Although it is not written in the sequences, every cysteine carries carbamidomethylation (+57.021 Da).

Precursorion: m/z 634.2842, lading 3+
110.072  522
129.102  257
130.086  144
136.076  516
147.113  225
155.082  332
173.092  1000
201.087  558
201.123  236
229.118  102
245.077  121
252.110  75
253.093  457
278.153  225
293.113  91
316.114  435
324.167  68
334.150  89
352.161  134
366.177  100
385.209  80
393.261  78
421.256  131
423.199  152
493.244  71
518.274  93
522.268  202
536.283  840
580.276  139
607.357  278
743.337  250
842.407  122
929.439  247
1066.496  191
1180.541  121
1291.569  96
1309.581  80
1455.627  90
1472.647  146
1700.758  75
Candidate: AEDLYENHSVYSSQMK (prob. 99%)
Modifications: none
Formula: C81H121N21O30S
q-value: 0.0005
Precursor neutral mass: 1899.831 Da
Peak labels:
m/z 110.072: immonium H
m/z 129.102: y1-H2O+
m/z 130.086: y1-NH3+
m/z 136.076: immonium Y
m/z 147.113: y1+
m/z 173.092: a2+
m/z 201.087: b2+
m/z 201.123: internal-DL-CO
m/z 229.118: internal-DL
m/z 245.077: internal-ED
m/z 252.110: internal-NH
m/z 278.153: y2+
m/z 293.113: internal-YE
m/z 316.114: b3+
m/z 324.167: internal-HSV
m/z 493.244: y4+
m/z 580.276: y5+
m/z 743.337: y6+
m/z 842.407: y7+
m/z 929.439: y8+
m/z 1066.496: y9+
m/z 1180.541: y10+
m/z 1291.569: y11-H2O+
m/z 1309.581: y11+
m/z 1455.627: y12-NH3+
m/z 1472.647: y12+
m/z 1700.758: y14+

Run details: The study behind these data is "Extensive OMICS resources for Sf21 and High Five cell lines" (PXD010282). The study covers Spodoptera frugiperda and Trichoplusia ni. Experimental condition: strain: Sf21; material: cells; extract: tryptic peptides, high pH reversed-phase prefractionated; method: MaxQuant Andromeda peak list, HCD FTMS. The proteins had been digested by trypsin. Processing: isotope clusters collapsed and converted to charge 1; other peaks left as measured.